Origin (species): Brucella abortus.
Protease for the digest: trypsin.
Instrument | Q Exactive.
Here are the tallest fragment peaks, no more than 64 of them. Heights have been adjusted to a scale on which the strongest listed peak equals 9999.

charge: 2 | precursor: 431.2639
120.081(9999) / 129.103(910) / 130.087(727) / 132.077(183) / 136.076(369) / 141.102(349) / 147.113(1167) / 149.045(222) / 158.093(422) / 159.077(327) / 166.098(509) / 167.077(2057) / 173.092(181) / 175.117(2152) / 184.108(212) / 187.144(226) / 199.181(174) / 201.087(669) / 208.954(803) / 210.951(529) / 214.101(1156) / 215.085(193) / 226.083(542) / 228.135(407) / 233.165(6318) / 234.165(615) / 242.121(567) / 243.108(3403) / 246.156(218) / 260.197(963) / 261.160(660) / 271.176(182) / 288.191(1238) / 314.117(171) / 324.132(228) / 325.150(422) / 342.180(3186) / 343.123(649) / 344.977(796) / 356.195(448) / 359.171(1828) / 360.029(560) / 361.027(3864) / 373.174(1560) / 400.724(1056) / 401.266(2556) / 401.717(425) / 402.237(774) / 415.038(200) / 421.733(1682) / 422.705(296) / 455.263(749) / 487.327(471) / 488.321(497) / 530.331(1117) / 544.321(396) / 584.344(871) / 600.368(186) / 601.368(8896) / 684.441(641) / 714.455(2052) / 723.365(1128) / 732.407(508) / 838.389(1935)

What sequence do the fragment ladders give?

For the precursor at m/z 431.2639 in charge state 2+, the neutral mass is 860.513 Da.

Reading the y ions from the C-terminus, with water plus a proton (19.018) as the start:
y1 147.113: +128.095 = K
y2 260.197: +113.084 = L/I
y4 487.327: +227.130 = perhaps A + R, or L/I + N, or Q + V (order unknown)
y5 601.368: +114.041 = N
y6 714.455: +113.087 = L/I
Final y -> MH+: 147.07 = F

The steps fix FLN[gap 227.130]LK, where a mass stands for residues that they leave open. L = Leu or Ile.

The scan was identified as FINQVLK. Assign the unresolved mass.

The gap of 227.130 is QV, calculated 227.127.
Whole peptide: calculated 860.512 Da, measured 860.513.

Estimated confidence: almost certain, 99%
Ions assigned: immonium F at 120.081, y1-H2O at 129.103, y1-NH3 at 130.087, y1 at 147.113, IN internal at 228.135, a2 at 233.165, NQ internal at 243.108, y2 at 260.197, b2 at 261.160, NQV internal at 342.180, INQ internal at 356.195, INQV internal at 455.263, y4 at 487.327, y5-NH3 at 584.344, y5 at 601.368, y6 at 714.455